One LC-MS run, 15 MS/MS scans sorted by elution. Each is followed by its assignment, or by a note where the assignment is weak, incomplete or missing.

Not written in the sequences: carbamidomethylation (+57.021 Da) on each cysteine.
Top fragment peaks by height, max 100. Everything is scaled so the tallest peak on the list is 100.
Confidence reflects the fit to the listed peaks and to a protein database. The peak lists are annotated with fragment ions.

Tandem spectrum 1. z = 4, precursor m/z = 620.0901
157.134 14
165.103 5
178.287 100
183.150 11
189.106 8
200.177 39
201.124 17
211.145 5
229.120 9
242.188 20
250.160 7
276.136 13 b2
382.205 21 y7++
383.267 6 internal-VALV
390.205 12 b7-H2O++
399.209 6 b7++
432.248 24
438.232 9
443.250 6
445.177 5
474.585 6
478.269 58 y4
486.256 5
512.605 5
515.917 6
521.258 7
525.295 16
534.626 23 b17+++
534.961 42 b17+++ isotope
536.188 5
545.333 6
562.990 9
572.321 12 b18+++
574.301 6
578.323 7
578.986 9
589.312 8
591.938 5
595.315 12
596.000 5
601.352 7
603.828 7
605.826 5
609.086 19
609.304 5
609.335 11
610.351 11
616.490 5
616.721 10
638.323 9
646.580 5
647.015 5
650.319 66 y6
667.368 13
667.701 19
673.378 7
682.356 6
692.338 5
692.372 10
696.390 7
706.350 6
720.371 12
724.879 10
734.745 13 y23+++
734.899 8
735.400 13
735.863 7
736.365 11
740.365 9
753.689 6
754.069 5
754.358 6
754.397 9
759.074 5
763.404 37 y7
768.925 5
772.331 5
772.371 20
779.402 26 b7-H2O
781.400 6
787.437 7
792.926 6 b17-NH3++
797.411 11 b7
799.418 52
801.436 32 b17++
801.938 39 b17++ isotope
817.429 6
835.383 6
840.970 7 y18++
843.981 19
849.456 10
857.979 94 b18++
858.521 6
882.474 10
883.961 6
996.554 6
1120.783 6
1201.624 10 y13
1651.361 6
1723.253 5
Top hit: FQQAGHKPVALVGGAT[Dehydrated]GLIGDPSFK
Estimated probability: 35%
Precursor neutral mass: 2476.331 Da

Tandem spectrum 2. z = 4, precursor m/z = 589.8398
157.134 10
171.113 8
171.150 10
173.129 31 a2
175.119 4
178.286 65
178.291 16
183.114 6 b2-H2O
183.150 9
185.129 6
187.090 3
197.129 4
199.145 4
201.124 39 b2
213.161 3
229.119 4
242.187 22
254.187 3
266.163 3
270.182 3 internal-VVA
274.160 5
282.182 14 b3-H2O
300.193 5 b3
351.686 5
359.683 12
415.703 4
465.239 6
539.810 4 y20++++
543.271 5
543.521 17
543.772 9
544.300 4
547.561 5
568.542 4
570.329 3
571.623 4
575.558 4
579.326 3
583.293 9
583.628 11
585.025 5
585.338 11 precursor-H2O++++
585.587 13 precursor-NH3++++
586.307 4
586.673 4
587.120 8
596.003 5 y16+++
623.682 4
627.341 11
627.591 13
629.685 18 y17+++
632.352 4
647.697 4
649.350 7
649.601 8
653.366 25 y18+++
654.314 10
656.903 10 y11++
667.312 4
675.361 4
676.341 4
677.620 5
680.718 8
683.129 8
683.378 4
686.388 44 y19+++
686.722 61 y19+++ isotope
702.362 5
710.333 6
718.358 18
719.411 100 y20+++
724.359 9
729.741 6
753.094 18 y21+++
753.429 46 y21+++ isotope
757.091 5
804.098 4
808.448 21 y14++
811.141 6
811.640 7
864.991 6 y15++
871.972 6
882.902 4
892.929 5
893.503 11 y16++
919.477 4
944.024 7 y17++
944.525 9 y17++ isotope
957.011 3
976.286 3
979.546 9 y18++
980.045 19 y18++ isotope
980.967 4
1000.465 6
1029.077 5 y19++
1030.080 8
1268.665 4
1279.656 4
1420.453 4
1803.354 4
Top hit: VTVVATGIGMDKRPE[Methyl]ITLVTNK
Estimated probability: 25%
Other possibilities: VTVVATGIGMDKR[Methyl]PEITLVTNK (confidence 10%)
Precursor neutral mass: 2355.330 Da

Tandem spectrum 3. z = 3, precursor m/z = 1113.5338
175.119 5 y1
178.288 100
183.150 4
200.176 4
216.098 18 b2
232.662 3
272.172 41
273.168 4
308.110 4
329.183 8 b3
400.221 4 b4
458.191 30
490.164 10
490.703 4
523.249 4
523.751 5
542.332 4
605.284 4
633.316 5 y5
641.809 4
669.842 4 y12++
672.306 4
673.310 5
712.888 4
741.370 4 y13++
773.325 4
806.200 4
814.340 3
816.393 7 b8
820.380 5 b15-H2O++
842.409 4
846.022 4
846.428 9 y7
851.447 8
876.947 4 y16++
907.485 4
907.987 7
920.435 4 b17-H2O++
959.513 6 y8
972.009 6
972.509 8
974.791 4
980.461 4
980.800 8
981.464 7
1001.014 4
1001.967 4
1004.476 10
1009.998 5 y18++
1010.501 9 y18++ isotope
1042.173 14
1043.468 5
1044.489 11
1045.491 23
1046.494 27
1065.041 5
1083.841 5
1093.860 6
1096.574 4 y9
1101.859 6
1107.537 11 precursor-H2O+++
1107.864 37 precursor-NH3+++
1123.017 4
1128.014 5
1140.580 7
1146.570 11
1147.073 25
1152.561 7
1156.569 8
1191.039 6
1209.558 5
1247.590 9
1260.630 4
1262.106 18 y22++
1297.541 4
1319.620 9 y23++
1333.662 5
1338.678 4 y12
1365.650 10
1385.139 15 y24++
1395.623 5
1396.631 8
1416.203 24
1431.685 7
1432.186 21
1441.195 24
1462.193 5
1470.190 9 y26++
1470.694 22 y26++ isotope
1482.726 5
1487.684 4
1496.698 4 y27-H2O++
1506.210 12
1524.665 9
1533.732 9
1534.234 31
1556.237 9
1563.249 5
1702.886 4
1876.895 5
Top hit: TNLAGLMDGYFHHEASIE[Methyl]GGQHLNVNVMNR
Estimated probability: 85%
PTMs: methylation on E18; Calculated mass: 3337.5721 Da; Share of listed intensity explained: 24%; Taxon: Escherichia coli; Precursor neutral mass: 3337.580 Da

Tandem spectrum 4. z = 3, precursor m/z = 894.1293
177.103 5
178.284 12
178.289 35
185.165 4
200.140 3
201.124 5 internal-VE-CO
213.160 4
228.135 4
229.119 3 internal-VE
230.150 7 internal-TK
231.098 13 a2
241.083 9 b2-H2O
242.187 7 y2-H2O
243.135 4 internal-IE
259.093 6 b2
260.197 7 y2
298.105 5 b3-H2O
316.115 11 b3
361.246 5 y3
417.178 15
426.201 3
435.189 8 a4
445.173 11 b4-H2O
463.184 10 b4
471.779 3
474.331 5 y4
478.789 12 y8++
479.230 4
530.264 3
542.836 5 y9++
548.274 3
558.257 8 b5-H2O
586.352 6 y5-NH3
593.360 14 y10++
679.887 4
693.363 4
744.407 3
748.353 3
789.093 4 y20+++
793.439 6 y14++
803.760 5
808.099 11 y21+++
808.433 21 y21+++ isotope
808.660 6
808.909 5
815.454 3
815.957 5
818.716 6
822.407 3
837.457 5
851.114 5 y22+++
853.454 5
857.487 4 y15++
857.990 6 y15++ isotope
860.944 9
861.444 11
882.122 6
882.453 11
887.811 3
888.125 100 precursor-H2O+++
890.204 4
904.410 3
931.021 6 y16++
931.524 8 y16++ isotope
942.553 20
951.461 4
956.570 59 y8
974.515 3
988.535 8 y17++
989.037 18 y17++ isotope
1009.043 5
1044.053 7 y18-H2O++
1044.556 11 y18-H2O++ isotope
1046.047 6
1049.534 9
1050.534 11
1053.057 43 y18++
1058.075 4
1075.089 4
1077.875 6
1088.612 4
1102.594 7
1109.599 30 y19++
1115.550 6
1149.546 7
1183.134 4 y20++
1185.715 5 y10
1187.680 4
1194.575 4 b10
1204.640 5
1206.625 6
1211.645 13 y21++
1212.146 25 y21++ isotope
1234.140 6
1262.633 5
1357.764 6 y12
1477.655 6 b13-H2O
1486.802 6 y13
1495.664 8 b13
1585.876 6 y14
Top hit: EEGFIEDFKVEGDTKPE[Methyl]LELTLK
Estimated probability: 45%
Other possibilities: EEGFIEDFKVEGDTKPELE[Methyl]LTLK (confidence 40%)
Taxon: Escherichia coli; Precursor neutral mass: 2679.366 Da

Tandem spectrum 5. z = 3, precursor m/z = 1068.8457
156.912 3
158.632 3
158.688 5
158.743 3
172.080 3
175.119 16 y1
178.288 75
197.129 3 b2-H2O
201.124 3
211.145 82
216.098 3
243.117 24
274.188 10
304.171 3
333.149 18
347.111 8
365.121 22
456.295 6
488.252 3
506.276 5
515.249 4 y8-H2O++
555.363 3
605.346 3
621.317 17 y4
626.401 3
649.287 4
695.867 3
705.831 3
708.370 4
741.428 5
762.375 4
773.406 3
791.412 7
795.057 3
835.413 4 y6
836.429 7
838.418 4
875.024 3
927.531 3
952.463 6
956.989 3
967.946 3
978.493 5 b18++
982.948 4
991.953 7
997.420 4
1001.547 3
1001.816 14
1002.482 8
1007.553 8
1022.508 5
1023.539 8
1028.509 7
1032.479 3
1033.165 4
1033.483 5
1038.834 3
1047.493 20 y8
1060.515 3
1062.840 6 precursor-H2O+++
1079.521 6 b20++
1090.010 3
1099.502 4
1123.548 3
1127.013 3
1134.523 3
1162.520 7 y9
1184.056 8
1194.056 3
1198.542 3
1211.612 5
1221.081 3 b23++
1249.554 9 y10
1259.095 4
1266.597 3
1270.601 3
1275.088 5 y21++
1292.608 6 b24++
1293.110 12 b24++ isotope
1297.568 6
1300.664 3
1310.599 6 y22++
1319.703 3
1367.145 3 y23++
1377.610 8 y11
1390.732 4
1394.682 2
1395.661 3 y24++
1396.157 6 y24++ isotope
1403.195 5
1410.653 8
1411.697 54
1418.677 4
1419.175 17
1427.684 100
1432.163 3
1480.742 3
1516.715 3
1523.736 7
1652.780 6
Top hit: ITEAGLAYAHPFPLSCVQSDPDAE[Methyl]PYWR
Estimated probability: 40%
Precursor neutral mass: 3203.515 Da

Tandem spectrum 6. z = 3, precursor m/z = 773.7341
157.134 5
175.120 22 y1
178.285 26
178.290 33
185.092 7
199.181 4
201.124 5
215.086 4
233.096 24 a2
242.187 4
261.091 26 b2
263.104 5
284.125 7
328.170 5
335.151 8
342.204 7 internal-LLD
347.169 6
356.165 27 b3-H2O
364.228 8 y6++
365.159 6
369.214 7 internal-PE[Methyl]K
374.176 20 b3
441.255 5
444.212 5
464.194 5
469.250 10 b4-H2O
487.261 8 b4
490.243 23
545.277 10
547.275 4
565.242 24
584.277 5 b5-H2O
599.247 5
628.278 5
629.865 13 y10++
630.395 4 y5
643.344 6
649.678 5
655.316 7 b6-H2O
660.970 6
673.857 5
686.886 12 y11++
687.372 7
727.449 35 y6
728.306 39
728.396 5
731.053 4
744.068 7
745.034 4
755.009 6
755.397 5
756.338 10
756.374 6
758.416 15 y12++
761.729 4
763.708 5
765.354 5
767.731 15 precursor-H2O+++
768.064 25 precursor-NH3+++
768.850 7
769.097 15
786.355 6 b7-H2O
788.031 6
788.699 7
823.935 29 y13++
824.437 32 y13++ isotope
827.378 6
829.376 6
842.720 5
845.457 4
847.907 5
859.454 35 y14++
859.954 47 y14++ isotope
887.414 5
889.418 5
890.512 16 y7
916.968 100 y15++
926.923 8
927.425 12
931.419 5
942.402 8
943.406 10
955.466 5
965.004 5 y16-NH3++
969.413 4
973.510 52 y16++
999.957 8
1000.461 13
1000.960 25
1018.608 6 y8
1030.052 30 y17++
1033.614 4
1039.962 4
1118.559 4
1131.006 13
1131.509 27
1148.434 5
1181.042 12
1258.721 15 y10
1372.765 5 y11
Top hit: EMLLDAME[Methyl]NPE[Methyl]KYPQLTIR
Estimated probability: 90%
PTMs: methylation on E8 and methylation on E11; Calculated mass: 2318.1650 Da; Share of listed intensity explained: 53%; Taxon: Escherichia coli; Precursor neutral mass: 2318.180 Da

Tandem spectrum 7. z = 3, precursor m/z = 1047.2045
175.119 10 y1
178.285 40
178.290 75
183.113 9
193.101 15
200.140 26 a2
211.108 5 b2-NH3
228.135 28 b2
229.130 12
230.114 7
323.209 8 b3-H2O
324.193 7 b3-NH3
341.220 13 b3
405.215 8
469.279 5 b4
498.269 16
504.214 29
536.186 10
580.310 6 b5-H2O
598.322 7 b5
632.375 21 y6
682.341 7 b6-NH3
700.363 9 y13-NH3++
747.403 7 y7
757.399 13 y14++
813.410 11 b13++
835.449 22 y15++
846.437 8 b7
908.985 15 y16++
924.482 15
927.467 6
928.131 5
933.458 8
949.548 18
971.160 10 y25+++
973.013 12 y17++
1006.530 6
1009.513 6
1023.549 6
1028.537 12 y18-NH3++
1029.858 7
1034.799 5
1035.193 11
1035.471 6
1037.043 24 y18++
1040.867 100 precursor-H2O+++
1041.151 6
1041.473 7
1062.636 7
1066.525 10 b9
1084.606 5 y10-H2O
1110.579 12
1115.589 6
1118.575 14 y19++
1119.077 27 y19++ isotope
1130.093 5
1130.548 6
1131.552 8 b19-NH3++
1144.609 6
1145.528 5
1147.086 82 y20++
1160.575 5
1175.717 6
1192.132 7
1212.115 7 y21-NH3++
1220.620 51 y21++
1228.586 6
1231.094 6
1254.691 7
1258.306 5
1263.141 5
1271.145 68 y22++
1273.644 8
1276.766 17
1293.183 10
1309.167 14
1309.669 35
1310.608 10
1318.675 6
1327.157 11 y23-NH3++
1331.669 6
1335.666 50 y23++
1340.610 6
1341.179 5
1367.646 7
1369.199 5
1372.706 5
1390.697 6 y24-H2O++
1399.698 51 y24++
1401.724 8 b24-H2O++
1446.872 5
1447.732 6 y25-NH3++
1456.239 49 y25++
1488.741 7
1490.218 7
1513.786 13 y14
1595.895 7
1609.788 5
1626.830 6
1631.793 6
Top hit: QVLQETFGYQQFRPGQEEIIDTVLSGR with an M+1 precursor
Estimated probability: 99%
PTMs: none; Calculated mass: 3137.5782 Da; Share of listed intensity explained: 58%; Taxon: Escherichia coli; Precursor neutral mass: 3138.592 Da (M+1 peak)

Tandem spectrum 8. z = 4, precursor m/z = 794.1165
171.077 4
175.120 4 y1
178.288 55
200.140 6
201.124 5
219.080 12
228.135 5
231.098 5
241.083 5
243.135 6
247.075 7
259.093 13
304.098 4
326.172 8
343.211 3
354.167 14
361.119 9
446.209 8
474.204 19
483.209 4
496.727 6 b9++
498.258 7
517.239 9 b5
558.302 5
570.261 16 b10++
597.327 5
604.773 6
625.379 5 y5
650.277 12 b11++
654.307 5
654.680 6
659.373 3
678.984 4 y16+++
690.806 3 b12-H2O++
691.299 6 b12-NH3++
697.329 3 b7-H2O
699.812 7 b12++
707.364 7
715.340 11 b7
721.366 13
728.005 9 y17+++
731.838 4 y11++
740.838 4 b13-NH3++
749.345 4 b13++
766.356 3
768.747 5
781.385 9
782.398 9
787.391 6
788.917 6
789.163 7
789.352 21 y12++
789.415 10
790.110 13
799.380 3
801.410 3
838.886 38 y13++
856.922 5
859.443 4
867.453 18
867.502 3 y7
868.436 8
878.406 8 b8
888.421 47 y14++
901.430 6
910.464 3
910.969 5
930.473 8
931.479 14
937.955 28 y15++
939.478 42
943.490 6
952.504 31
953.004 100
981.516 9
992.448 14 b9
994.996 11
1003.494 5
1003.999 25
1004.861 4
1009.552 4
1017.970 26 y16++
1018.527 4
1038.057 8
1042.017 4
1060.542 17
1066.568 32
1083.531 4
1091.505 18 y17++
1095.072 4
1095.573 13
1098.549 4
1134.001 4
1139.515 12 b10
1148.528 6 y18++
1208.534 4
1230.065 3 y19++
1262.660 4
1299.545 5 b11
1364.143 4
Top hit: RTDGSPTYNFCVVVDDW[Dioxidation]DM[Oxidation]EITHVIR
Estimated probability: 85%
PTMs: dioxidation on W17 and oxidation on M19; Calculated mass: 3172.4230 Da; Share of listed intensity explained: 31%; Taxon: Escherichia coli; Precursor neutral mass: 3172.437 Da

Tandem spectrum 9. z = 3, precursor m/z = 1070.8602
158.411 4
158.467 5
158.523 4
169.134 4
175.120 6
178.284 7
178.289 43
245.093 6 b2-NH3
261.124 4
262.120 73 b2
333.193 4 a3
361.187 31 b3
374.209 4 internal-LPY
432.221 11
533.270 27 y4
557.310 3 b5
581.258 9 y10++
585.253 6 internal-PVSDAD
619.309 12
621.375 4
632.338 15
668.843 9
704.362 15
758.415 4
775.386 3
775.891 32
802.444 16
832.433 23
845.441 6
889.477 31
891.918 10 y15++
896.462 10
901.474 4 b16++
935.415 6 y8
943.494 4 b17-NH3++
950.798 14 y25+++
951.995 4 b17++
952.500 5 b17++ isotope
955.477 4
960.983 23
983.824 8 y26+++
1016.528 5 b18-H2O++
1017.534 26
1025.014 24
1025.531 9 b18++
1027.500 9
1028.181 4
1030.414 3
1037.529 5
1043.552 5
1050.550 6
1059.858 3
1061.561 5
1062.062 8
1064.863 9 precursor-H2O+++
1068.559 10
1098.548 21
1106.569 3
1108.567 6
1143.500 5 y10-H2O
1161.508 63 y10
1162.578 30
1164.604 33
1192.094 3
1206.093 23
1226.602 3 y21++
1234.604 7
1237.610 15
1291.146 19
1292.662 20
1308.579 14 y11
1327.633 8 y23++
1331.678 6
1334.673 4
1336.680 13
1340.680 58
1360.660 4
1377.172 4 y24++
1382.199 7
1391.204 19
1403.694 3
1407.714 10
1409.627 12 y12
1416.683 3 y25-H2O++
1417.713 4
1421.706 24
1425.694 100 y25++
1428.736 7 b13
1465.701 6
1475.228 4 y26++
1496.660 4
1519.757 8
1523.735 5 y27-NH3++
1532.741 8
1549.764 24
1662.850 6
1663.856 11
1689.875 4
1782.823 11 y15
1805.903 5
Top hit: FNVPVSDADIEKLPYITFPEGSEEHTYL
Estimated probability: 90%
PTMs: none; Calculated mass: 3209.5445 Da; Share of listed intensity explained: 37%; Taxon: Escherichia coli; Precursor neutral mass: 3209.559 Da

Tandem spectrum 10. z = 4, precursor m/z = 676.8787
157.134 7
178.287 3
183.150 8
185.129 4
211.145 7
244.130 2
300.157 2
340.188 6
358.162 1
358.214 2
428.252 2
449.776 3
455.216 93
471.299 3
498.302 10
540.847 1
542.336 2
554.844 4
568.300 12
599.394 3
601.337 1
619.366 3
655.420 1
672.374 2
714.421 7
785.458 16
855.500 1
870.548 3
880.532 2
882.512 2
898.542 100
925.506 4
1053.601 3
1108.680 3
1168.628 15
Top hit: no peptide assigned
Precursor neutral mass: 2703.486 Da

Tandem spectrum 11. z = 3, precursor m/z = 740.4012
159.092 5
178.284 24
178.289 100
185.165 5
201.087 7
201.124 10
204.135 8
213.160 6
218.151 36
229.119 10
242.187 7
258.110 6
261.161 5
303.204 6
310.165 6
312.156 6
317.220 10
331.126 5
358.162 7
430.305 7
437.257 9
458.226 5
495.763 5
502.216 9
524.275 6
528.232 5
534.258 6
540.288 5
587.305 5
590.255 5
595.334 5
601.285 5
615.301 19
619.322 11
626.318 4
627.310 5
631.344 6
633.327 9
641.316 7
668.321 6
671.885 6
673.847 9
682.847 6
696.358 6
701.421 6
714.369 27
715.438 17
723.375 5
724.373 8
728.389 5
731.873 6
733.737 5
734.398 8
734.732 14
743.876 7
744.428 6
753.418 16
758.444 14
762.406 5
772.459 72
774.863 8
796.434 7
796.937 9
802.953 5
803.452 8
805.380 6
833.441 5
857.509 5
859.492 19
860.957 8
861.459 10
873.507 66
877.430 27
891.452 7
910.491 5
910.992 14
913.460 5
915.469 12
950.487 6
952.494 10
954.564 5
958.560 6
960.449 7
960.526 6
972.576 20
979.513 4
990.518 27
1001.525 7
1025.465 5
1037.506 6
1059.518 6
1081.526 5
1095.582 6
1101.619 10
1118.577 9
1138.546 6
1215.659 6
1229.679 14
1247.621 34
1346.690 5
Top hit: none found
Precursor neutral mass: 2218.182 Da

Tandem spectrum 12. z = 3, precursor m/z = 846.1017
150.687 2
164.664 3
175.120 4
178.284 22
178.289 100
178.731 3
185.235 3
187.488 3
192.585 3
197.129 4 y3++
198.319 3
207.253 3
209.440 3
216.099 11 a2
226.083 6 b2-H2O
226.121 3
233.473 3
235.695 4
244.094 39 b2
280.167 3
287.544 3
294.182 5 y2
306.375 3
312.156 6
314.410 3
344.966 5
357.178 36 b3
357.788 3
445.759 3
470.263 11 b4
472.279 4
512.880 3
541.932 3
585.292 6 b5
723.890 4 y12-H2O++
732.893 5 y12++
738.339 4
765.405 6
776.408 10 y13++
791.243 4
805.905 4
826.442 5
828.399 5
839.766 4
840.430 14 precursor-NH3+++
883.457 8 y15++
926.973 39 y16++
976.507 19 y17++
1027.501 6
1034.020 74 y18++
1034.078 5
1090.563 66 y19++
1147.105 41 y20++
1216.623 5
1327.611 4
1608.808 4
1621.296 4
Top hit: NELLDVSDVSETINSIRE[Methyl]DVFK
Estimated probability: 10%
Other possibilities: NELLDVSDVSE[Methyl]TINSIREDVFK (confidence 10%); NELLDVSDVSETINSIR[Methyl]EDVFK (confidence 5%); NELLDVSDVSETINSIRED[Methyl]VFK (confidence 5%)
Precursor neutral mass: 2535.283 Da

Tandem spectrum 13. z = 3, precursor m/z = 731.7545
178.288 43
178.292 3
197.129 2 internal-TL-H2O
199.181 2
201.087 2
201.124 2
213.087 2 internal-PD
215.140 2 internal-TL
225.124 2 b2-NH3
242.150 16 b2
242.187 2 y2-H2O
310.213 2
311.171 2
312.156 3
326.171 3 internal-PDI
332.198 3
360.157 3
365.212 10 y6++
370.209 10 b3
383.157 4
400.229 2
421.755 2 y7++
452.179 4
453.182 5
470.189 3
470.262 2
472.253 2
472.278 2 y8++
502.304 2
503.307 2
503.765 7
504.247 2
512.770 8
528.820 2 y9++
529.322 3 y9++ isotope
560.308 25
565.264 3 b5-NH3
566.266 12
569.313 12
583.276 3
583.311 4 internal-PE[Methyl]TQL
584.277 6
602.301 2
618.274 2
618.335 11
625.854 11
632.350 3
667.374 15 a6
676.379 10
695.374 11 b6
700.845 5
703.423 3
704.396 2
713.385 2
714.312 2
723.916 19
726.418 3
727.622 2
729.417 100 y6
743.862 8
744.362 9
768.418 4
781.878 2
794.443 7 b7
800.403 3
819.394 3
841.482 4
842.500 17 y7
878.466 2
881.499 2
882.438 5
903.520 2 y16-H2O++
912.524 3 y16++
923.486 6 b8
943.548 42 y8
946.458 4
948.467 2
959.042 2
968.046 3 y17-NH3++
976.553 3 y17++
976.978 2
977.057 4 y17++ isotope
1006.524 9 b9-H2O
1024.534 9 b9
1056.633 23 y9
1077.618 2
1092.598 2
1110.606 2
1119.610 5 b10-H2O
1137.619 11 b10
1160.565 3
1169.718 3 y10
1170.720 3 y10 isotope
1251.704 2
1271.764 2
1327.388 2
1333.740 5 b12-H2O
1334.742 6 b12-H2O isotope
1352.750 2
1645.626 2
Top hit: LQQPDIVETLITLPE[Methyl]TQLK
Estimated probability: 85%
PTMs: methylation on E15; Calculated mass: 2192.2304 Da; Share of listed intensity explained: 52%; Taxon: Escherichia coli; Precursor neutral mass: 2192.242 Da

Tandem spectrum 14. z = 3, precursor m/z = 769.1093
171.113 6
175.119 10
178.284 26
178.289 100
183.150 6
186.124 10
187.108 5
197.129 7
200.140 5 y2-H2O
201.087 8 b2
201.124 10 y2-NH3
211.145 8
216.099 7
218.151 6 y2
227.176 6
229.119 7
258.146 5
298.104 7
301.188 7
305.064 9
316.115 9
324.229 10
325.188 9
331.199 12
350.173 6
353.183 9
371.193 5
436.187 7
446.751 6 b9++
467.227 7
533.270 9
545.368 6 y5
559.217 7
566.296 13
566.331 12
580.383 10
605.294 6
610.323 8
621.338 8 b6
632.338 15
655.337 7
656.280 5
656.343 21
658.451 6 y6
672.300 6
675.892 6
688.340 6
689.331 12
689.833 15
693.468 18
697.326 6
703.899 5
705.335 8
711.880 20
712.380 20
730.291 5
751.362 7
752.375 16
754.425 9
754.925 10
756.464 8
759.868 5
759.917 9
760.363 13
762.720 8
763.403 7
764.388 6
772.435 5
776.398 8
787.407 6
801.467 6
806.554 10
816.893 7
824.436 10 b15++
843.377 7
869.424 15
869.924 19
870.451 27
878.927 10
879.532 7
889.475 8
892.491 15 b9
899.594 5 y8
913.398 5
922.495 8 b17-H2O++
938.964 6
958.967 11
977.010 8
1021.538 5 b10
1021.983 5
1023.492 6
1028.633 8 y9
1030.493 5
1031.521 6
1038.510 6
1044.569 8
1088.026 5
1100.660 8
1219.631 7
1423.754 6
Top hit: AEILHGISAEE[Methyl]LEQLITLIAK
Estimated probability: 30%
Other possibilities: AEILHGISAEELE[Methyl]QLITLIAK (confidence 10%)
Precursor neutral mass: 2304.306 Da

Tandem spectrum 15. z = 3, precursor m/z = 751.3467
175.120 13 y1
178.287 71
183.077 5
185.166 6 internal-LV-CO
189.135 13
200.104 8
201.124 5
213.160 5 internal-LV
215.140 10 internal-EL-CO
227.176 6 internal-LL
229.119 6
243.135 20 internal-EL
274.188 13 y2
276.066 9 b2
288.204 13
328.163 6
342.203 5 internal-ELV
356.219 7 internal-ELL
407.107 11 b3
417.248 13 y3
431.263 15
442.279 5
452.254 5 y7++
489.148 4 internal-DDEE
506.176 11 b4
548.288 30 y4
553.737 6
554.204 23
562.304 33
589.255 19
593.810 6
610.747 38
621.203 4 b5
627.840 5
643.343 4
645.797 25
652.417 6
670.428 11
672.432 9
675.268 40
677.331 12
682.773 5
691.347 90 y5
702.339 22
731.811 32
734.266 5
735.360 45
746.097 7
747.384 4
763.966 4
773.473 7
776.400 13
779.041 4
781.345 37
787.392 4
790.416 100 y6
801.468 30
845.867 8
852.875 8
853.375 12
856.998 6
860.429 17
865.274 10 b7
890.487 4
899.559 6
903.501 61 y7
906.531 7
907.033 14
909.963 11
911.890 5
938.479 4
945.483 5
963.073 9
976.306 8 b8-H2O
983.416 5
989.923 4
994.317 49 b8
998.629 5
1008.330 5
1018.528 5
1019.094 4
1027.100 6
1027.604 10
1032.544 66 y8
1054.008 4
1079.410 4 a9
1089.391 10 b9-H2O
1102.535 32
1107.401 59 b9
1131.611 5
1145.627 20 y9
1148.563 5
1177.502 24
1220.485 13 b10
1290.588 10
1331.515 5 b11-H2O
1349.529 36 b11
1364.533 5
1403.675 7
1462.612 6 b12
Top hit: CDMVDDEELLELVE[Methyl]ME[Methyl]VR
Estimated probability: 80%
Precursor neutral mass: 2251.018 Da

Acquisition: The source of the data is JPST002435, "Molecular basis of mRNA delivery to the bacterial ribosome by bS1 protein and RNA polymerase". The origin of the sample is Escherichia coli. Conditions of this sample: fraction: peptide SEC fraction 7. Proteins were digested with trypsin. For these measurements the instrument was Orbitrap Fusion Lumos and fragmentation was done by HCD.